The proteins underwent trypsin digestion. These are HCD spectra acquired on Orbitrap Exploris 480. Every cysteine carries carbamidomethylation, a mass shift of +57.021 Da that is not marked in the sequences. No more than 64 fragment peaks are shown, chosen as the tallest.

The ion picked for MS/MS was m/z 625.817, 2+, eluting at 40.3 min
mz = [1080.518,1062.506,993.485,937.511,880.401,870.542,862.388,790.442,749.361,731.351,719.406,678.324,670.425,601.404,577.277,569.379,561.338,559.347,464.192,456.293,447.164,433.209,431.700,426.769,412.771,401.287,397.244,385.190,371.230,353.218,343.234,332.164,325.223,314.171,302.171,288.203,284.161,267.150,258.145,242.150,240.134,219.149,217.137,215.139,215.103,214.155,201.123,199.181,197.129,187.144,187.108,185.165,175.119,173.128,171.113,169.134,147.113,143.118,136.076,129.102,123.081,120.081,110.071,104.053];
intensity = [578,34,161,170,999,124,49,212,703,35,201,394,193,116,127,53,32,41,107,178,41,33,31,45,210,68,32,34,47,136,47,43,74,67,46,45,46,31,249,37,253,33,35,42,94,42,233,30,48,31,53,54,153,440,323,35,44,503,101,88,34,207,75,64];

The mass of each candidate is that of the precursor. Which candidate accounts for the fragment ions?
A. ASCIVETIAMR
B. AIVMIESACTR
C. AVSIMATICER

Candidate C, AVSIMATICER. Ion matches (b and y): 1 for A, 1 for B and 11 for C.

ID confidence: 0.99
Peak assignments: 104.05 = imm. M, 143.12 = a2, 171.11 = b2, 173.13 = internal-SI-CO, 175.12 = y1, 187.11 = internal-VS, 187.14 = internal-TI-CO, 197.13 = internal-TI-H2O, 201.12 = internal-SI, 215.14 = internal-TI, 240.13 = b3-H2O, 258.15 = b3, 332.16 = internal-SIM, 343.23 = a4, 353.22 = b4-H2O, 371.23 = b4, 431.70 = y7-H2O 2+, 447.16 = y3-NH3, 464.19 = y3, 577.28 = y4, 678.32 = y5, 731.35 = y6-H2O, 749.36 = y6, 862.39 = y7-H2O, 880.40 = y7, 993.49 = y8, 1062.51 = y9-H2O, 1080.52 = y9